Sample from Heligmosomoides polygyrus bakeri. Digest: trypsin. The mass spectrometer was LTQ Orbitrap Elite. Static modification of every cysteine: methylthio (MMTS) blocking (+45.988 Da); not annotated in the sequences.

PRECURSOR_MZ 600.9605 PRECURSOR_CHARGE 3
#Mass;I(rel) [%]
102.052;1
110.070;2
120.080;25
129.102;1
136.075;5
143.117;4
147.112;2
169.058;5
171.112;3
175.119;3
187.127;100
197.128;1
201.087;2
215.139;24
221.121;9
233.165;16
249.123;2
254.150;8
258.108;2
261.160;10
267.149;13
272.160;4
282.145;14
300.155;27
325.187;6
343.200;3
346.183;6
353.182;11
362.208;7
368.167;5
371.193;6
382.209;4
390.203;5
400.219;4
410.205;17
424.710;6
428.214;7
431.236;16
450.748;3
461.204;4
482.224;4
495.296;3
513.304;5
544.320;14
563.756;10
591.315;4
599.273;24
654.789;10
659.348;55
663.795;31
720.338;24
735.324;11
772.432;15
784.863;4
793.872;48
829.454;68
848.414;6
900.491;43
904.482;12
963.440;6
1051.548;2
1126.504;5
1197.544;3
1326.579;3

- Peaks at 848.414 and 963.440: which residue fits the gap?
  Gap 115.026: aspartate (D), residue mass 115.027.

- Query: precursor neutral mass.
  1799.860 Da, i.e. (m/z − 1.00728) × 3.

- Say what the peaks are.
  175.12 [y1 +R], 346.18 [y3 +NG], 735.32 [y6 +HHD], 368.17 [y6++], 848.41 [y7 +I], 424.71 [y7++], 963.44 [y8 +D], 482.22 [y8++], 1126.50 [y9 +Y], 563.76 [y9++], 1197.54 [y10 +A], 599.27 [y10++], 1326.58 [y11 +E], 663.80 [y11++], 720.34 [y12++ +L], 793.87 [y13++ +F], 215.14 [b2 +TI], 362.21 [b3 +F], 654.79 [y11-H2O++], 784.86 [y13-H2O++], 197.13 [b2-H2O], 390.20 [internal FLE], 110.07 [H immonium], 120.08 [F immonium], 136.08 [Y immonium]

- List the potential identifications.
  - TIFLEAYDIHHDNGR | 0.99

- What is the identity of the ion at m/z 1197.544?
  The identity of the m/z 1197.544 peak is y10: the last 10 residues (AYDIHHDNGR), charge 1+.

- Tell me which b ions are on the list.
  b2 and b3.

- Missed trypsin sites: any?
  None were missed.

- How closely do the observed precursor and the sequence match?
  Against the calculated m/z of 600.9603, the error is +0.3 ppm.